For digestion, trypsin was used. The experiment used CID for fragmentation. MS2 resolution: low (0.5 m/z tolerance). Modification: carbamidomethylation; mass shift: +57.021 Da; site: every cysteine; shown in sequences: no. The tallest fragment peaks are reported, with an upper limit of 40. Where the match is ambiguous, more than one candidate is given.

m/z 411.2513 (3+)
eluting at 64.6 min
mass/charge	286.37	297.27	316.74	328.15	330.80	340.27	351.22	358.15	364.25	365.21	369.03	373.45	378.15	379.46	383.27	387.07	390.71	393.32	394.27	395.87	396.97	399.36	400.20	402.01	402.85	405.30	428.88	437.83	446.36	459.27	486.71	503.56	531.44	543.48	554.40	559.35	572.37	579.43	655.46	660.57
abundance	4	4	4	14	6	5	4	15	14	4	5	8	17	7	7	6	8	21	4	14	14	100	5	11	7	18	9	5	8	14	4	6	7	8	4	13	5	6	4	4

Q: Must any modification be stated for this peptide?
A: No, none.

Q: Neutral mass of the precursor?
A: From (m/z − 1.00728) × 3 we get 1230.732 Da.

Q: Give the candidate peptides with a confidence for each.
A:
1) KFLGLTLTPNK (99%)

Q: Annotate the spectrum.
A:
* 358.15 = y3
* 405.30 = p-H2O 3+
* 428.88 = b8-H2O 2+
* 446.36 = b4
* 459.27 = y4
* 543.48 = b10 2+ or y10-H2O 2+
* 559.35 = b5
* 572.37 = y5